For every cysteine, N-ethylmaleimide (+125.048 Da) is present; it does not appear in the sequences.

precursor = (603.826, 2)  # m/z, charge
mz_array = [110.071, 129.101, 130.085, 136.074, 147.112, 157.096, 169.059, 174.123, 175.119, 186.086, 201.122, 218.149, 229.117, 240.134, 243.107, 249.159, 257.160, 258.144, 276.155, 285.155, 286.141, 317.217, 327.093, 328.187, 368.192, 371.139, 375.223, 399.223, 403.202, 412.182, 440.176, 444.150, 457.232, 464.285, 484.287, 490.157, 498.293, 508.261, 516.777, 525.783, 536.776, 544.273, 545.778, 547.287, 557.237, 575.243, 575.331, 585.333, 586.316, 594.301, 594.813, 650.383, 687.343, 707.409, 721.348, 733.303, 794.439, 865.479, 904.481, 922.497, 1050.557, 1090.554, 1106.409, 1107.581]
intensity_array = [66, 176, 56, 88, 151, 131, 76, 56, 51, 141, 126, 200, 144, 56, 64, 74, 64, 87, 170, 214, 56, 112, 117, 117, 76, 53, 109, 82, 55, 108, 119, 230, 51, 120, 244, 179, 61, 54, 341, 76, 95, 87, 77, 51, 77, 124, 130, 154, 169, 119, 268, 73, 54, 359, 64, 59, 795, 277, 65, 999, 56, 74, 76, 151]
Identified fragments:
a2 129.10
y1-NH3 130.09
y1 147.11
b2 157.10
GQ internal 186.09
y2-NH3 201.12
y2 218.15
GQG internal 243.11
a3 257.16
b3 285.16
y3 317.22
y4 464.29
y11-H2O 2+ 516.78
y11 2+ 525.78
y12-NH3 2+ 545.78
precursor-H2O 2+ 594.81
y6 650.38
y7 707.41
y8 794.44
y9 865.48
y10-H2O 904.48
y10 922.50
y11 1050.56
y12-NH3 1090.55
y12 1107.58
Peptide matches:
1) VGQGASGSVFVAK - 99%
Molecular formula: C53H87N15O17
Monoisotopic mass: 1205.6404 Da
Order not shown by the fragments: S8-V9

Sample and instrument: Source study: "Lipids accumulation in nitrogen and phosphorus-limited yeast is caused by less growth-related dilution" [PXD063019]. The study's record names Yarrowia lipolytica and Rhodotorula toruloides. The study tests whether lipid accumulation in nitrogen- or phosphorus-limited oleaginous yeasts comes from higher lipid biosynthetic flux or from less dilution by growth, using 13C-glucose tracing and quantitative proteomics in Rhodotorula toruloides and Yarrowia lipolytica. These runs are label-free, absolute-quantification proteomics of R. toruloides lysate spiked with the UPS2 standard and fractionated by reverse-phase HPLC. Digested with trypsin. Spectra were acquired by HCD fragmentation.